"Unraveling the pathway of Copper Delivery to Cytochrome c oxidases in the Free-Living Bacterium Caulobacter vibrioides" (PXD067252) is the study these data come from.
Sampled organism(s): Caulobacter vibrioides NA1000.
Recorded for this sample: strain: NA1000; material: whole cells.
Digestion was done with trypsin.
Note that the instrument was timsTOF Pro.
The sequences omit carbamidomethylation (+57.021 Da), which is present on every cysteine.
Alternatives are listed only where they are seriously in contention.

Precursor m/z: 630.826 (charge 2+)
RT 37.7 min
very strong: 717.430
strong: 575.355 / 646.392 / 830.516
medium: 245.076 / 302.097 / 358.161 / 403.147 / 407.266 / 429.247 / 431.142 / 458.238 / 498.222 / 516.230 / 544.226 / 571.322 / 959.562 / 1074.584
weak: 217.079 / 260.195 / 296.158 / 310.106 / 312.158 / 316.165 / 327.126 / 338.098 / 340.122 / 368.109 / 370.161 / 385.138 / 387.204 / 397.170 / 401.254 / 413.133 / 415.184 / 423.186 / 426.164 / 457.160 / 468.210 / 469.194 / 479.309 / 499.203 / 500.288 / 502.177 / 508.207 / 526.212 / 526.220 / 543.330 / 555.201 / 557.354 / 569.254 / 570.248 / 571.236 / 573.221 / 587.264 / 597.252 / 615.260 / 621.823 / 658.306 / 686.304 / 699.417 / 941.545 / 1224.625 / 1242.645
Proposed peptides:
  GEDEIAAPAFLK: 99%
PTMs: none; Molecular formula: C57H89N13O19; Theoretical neutral mass: 1259.6398 Da; Source protein: ATP-dependent transporter SufC (sufC, A0A0H3C8K7); Measured neutral mass: 1259.637 Da
Matched peaks: 245.076 (internal ED); 260.195 (y2); 302.097 (b3); 316.165 (internal PAF); 358.161 (internal DEI); 387.204 (internal APAF); 403.147 (a4); 407.266 (y3); 413.133 (b4-18); 429.247 (internal PAFL); 431.142 (b4); 516.230 (a5); 526.212 (b5-18); 544.226 (b5); 575.355 (y5); 587.264 (a6); 597.252 (b6-18); 615.260 (b6); 621.823 (p-18^2+); 646.392 (y6); 658.306 (a7); 686.304 (b7); 717.430 (y7); 830.516 (y8); 941.545 (y9-18); 959.562 (y9); 1074.584 (y10)